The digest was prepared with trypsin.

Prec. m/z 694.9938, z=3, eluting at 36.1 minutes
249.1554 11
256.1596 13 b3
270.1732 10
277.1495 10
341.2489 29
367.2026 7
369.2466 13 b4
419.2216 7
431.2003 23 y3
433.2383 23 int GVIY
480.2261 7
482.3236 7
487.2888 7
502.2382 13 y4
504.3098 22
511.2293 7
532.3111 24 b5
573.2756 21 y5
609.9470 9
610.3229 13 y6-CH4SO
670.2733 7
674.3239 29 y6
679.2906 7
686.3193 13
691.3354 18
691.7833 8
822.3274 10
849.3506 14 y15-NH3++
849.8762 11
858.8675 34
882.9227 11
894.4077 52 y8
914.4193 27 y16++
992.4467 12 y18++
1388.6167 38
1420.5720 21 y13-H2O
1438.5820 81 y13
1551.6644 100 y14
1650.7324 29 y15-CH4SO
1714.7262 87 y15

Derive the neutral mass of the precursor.
Take the m/z, subtract 1.00728, multiply what remains by 3, and you get 2081.960 Da.

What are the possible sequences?
VGVIYIGDENEGYTAAHM(ox)K
Estimated confidence: confident, 99%

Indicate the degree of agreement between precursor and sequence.
Theoretical m/z = 694.9982, thus error = -6.3 ppm.

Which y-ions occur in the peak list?
y3, y4, y5, y6, y8, y13, y14, y15, y16 and y18.